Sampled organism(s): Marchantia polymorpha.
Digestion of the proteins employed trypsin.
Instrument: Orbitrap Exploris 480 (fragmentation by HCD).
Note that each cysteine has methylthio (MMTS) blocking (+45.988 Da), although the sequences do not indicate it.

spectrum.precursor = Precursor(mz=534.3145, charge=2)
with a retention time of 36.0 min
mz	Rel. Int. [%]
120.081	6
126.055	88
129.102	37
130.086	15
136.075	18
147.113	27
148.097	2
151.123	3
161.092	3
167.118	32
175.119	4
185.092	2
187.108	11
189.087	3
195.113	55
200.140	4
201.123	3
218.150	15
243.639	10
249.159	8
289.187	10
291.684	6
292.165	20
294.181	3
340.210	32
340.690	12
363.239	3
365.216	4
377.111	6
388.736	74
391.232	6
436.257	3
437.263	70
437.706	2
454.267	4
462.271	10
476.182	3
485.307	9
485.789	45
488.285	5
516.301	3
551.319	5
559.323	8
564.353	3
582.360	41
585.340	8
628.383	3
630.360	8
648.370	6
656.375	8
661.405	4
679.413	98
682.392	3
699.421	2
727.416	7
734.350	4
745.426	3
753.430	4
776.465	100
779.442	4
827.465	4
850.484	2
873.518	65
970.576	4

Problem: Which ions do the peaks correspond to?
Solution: 147.113 -> y1 +K | 218.150 -> y2 +A | 289.187 -> y3 +A | 485.307 -> y5 +PV | 582.360 -> y6 +P | 291.684 -> y6^2 | 679.413 -> y7 +P | 340.210 -> y7^2 | 776.465 -> y8 +P | 388.736 -> y8^2 | 873.518 -> y9 +P | 437.263 -> y9^2 | 970.576 -> y10 +P | 485.789 -> y10^2 | 195.113 -> b2 +PP | 292.165 -> b3 +P | 779.442 -> b8 | 850.484 -> b9 +A | 129.102 -> y1-18 | 130.086 -> y1-17 | 200.140 -> y2-18 | 201.123 -> y2-17 | 167.118 -> a2 | 294.181 -> int. PPV | 365.216 -> int. PPVA | 391.232 -> int. PPPV | 436.257 -> int. PPVAA | 462.271 -> int. PPPVA | 488.285 -> int. PPPPV | 559.323 -> int. PPPPVA | 585.340 -> int. PPPPPV

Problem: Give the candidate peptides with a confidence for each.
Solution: PPPPPPPVAAK
Estimated confidence: 99%

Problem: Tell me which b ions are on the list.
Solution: b2, b3, b8 and b9.